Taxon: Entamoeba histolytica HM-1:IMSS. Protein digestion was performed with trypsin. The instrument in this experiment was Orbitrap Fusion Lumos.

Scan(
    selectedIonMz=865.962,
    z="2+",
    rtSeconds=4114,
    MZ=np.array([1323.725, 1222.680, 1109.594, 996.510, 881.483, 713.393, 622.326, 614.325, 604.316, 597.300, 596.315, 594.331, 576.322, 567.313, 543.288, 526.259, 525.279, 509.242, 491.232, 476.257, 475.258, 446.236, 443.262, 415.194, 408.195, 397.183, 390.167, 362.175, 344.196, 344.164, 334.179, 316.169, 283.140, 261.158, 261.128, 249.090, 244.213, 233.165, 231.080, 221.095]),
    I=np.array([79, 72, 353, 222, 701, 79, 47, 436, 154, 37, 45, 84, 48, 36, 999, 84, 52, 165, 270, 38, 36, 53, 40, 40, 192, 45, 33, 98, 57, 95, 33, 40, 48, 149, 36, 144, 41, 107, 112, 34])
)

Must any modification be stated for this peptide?
Yes, as follows: oxidation on M3.

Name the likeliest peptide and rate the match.
FLM[Oxidation]TILDPAVAPGQNK
Conf.: 0.99

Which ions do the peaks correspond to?
543.288  y5
881.483  y9
614.325  y6
1109.594  y11
491.232  b4-H2O
996.510  y10
408.195  b3
509.242  b4
604.316  b5-H2O
261.158  b2
249.090  internal M[Oxidation]T
231.080  internal M[Oxidation]T-H2O
233.165  a2
362.175  internal LM[Oxidation]T
344.164  internal LM[Oxidation]T-H2O
594.331  a5
526.259  y5-NH3
713.393  y7
1323.725  y13
1222.680  y12
344.196  b3-CH4SO
446.236  y4
283.140  internal PGQ
622.326  b5
397.183  internal PGQN
597.300  y6-NH3
261.128  internal LM[Oxidation]
475.258  internal LM[Oxidation]TI
221.095  internal M[Oxidation]T-CO

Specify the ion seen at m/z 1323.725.
That's y13 at m/z 1323.725, in other words the last 13 residues (TILDPAVAPGQNK), charge 1+.